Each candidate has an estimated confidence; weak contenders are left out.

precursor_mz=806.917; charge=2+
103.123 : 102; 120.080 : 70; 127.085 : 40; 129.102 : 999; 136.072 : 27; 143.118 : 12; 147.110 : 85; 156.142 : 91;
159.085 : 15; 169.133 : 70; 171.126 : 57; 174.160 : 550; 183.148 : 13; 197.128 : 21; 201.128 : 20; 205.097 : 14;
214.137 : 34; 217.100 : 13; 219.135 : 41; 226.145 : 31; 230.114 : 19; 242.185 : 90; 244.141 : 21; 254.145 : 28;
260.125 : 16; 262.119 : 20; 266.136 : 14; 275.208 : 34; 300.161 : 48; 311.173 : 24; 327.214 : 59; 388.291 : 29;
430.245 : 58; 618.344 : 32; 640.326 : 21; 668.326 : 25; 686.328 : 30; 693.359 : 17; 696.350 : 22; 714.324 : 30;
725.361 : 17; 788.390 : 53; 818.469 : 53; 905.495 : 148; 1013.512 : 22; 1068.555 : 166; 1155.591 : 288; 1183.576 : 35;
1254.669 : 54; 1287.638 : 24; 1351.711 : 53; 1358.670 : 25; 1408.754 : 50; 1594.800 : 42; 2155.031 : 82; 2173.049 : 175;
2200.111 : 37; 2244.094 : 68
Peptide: FGGPVSYSSIDDIKK - 99%
Modified residues: none; Chemical formula: C73H113N17O24; Order taken from the database: F1-G2, S9-I10
Fragment matches: 147.11 y1; 275.21 y2; 388.29 y3; 618.34 y5; 818.47 y7; 905.50 y8; 1068.56 y9; 1155.59 y10; 1254.67 y11; 1351.71 y12; 1408.75 y13; 205.10 b2; 262.12 b3; 129.10 y1-H2O; 696.35 y13-NH3^2; 311.17 internal-GGPV; 120.08 Imm-F

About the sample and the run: Proteins were proteolysed with trypsin.